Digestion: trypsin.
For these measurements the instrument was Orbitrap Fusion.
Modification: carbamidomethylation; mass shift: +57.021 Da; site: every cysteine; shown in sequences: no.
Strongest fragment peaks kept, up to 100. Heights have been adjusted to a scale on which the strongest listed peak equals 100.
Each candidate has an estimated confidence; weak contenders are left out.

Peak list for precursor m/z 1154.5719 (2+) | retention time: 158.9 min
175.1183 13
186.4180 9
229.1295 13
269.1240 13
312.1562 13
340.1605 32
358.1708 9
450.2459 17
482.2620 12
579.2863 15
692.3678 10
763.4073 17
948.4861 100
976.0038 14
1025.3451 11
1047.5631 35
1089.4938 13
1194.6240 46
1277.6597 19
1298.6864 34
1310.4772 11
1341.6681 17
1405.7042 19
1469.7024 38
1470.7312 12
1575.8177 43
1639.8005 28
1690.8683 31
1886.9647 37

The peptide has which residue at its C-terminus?
Arginine, i.e. R.

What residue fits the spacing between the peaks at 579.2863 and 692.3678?
The match is leucine or isoleucine (L/I): gap 113.0815, residue mass 113.0841.

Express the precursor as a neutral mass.
2307.129 Da, the result of (m/z minus 1.00728) times 2.

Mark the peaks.
y1	175.1183
PVD internal	312.1562
b5-H2O	340.1605
b5	358.1708
y3	450.2459
PVDGL internal	482.2620
y4	579.2863
y5	692.3678
y6	763.4073
y8	948.4861
y17++	976.0038
y9	1047.5631
y10	1194.6240
y11-CH4SO	1277.6597
y11	1341.6681
y12	1469.7024
y14-CH4SO	1575.8177
y14	1639.8005
y17-CH4SO	1886.9647

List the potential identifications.
AGGATPVDGLQM[Oxidation]FVGQALEQFR, probability 0.98

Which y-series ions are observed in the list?
y1, y3, y4, y5, y6, y8, y9, y10, y11, y12, y14 and y17.

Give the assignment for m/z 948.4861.
m/z 948.4861 is identified as y8, representing the last 8 residues (GQALEQFR), charge 1+.